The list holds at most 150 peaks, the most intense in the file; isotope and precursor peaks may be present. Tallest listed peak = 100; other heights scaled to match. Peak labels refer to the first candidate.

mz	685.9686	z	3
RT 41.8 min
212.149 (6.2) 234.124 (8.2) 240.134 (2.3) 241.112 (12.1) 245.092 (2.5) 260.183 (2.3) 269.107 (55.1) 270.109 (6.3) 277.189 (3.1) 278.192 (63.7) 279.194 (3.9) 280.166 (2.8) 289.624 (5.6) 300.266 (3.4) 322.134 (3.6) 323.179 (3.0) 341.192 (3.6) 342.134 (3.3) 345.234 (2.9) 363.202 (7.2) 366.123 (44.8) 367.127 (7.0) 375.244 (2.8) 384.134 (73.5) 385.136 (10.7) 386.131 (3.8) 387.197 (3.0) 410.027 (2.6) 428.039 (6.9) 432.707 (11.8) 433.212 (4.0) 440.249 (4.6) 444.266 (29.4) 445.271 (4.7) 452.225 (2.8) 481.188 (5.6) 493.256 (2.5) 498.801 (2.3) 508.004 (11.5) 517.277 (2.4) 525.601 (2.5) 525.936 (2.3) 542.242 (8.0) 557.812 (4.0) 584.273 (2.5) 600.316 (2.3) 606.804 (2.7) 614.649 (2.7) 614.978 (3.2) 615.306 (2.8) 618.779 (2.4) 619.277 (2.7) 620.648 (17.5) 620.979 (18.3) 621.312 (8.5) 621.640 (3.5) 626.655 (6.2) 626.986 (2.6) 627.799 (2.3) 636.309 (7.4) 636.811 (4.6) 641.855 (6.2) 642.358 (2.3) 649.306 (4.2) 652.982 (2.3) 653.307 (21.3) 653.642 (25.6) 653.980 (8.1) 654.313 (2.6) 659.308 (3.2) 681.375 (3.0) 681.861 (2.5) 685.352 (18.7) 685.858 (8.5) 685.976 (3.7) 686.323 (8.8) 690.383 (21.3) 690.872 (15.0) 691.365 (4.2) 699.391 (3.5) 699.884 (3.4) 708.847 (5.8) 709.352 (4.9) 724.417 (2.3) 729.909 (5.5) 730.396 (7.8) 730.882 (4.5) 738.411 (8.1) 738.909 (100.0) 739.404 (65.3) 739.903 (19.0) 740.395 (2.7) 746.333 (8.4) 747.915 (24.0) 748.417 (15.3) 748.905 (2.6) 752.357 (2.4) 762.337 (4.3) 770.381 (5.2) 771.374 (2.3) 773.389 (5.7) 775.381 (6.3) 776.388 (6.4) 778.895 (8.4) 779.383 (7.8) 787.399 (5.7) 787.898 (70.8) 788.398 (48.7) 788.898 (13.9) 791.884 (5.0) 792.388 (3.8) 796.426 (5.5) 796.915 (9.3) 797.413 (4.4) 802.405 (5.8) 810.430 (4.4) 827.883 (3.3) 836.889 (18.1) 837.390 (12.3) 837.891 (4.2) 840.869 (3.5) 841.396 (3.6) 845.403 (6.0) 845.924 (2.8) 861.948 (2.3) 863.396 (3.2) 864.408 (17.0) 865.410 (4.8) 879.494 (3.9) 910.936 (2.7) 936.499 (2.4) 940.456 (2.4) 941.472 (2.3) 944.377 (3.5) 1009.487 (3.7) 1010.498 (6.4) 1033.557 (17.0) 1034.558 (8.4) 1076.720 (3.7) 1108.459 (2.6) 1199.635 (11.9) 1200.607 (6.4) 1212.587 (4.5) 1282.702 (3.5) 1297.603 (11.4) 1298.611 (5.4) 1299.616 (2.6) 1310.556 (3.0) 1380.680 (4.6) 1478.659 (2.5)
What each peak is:
| m/z | ion |
|---|---|
| 278.192 | y2 |
| 542.242 | y4 |
| 1478.659 | y12 |
| 836.889 | y14²⁺ |
| 269.107 | b2 |
| 384.134 | b3 |
| 481.188 | b4 |
| 289.624 | b5²⁺ |
| 746.333 | b7 |
| 260.183 | y2-H2O |
| 444.266 | y4-H3PO4 |
| 773.389 | y6-H3PO4 |
| 387.197 | y6-H3PO4²⁺ |
| 1212.587 | y10-H3PO4 |
| 606.804 | y10-H3PO4²⁺ |
| 1380.680 | y12-H3PO4 |
| 787.898 | y14-H3PO4²⁺ |
| 827.883 | y14-H2O²⁺ |
| 845.403 | y15-H3PO4²⁺ |
| 910.936 | y16-H3PO4²⁺ |
| 366.123 | b3-H2O |
| 584.273 | b11-H2O²⁺ |
| 708.847 | b13-H3PO4²⁺ |
| 840.869 | b15-H3PO4²⁺ |
| 241.112 | a2 |
| 653.307 | precursor-H3PO4³⁺ |
| 363.202 | int. PPPA |
| 270.109 | b2+i |
| 279.194 | y2+i |
| 367.127 | b3-H2O+i |
| 385.136 | b3+i |
| 445.271 | y4-H3PO4+i |
| 653.642 | precursor-H3PO4³⁺+i |
| 653.980 | precursor-H3PO4³⁺+2i |
| 654.313 | precursor-H3PO4³⁺+3i |
| 709.352 | b13-H3PO4²⁺+i |
| 788.398 | y14-H3PO4²⁺+i |
| 788.898 | y14-H3PO4²⁺+2i |
| 837.390 | y14²⁺+i |
| 837.891 | y14²⁺+2i |
Sequences that fit: {"HMDPPPAPVQDR[Label:13C(6)]S[Phospho]PS[Phospho]PR[Label:13C(6)]": "high, 99%"}
PTMs: a heavy SILAC label on R12, phosphorylation on S13, phosphorylation on S15 and a heavy SILAC label on R17
Chemical formula: C68[13C]12H128N26O31P2S
Intensity explained: 44%
Bonds covered: 7 of 16
Species: Homo sapiens
Precursor neutral mass: 2054.884 Da

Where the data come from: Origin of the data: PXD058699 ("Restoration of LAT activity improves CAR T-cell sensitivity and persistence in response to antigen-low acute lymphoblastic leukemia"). Sample species: Homo sapiens. Conditions of this sample: strain: Jurkat (CD22BBz CAR clone) co-incubated with NALM6; material: cells; time: 15 min co-incubation; extract: phosphopeptides (TiO2 and Fe-NTA enrichment); fraction: high pH fraction 5. The sample was digested using trypsin. Data were collected with HCD fragmentation on Q Exactive HF-X.